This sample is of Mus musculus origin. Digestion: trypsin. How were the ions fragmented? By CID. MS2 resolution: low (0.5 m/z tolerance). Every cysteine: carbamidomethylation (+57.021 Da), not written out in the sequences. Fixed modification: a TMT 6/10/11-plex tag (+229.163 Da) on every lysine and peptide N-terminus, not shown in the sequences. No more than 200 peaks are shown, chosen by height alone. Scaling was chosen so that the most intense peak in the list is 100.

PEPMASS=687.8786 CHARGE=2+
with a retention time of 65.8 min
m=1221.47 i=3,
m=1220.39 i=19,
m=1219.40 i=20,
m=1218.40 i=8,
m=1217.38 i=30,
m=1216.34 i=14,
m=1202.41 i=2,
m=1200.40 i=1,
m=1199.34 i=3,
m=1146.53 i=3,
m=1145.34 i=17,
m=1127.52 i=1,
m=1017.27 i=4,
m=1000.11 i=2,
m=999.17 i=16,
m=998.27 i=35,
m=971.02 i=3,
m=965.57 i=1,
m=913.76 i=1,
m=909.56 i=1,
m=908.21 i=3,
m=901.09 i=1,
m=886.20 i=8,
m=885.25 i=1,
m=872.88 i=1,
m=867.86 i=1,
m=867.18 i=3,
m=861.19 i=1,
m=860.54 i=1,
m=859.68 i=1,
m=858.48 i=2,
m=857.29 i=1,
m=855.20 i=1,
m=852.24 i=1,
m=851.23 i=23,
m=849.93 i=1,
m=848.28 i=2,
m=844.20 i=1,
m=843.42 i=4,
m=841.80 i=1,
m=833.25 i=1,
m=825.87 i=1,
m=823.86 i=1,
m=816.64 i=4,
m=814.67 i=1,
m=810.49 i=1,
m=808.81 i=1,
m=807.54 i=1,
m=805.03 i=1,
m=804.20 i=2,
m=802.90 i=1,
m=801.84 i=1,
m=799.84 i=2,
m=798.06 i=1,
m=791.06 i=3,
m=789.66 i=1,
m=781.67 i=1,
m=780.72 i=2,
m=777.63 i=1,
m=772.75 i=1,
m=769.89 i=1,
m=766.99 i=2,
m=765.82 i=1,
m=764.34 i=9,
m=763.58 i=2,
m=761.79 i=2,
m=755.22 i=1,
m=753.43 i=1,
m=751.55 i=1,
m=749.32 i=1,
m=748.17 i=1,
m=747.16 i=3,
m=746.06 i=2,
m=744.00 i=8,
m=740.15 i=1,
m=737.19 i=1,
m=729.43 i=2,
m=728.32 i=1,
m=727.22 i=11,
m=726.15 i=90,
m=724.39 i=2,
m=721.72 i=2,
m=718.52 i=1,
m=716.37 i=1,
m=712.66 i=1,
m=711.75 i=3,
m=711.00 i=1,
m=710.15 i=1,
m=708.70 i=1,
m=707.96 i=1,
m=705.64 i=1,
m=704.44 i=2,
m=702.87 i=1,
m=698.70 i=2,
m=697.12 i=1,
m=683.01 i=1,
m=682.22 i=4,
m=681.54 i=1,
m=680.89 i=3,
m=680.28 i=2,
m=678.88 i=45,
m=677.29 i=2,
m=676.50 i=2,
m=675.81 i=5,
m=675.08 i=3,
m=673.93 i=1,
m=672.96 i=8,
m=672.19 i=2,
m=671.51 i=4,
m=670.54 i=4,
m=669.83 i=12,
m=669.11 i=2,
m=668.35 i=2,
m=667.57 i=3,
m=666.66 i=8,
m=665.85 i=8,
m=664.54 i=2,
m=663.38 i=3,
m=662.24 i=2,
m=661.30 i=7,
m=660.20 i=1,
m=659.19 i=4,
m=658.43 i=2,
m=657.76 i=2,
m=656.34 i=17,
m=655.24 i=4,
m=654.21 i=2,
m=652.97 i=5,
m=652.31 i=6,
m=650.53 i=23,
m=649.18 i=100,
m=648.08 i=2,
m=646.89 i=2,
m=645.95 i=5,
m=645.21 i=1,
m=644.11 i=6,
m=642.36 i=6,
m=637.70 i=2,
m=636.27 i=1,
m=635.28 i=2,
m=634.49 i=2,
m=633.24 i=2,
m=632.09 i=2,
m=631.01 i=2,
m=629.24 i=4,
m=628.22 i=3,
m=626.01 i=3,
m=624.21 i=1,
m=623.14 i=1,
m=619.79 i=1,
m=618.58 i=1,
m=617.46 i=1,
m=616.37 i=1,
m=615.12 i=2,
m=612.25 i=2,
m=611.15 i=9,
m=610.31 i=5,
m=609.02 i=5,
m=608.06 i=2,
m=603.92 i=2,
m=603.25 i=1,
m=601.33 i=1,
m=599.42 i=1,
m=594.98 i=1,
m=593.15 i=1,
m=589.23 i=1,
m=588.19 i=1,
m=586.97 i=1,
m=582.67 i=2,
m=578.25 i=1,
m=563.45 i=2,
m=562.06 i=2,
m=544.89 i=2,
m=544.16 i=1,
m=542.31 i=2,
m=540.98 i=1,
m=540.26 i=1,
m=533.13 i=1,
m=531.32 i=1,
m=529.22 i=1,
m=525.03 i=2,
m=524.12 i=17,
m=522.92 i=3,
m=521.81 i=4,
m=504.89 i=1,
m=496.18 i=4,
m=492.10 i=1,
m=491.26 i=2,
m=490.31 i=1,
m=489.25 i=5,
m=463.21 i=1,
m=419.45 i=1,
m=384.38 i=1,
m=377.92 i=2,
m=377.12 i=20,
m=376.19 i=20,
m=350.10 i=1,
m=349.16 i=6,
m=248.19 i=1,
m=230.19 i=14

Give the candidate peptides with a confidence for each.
{"FFSDCLK": "near certain"}

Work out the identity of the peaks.
376.19 y1 | 489.25 y2 | 649.18 y3 | 764.34 y4 | 851.23 y5 | 998.27 y6 | 377.12 b1 | 524.12 b2 | 611.15 b3 | 726.15 b4 | 886.20 b5 | 349.16 a1 | 496.18 a2 | 678.88 precursor-H2O(2+) | 377.92 b1+i | 490.31 y2+i | 525.03 b2+i | 612.25 b3+i | 727.22 b4+i | 852.24 y5+i | 999.17 y6+i

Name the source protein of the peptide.
Inactive dipeptidyl peptidase 10 (Dpp10, Q6NXK7), residues 777 to 783.

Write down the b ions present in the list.
b1, b2, b3, b4 and b5.

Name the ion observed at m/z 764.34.
The ion at m/z 764.34 is y4, corresponding to the last 4 residues (DCLK), charge 1+.

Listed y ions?
y1, y2, y3, y4, y5 and y6.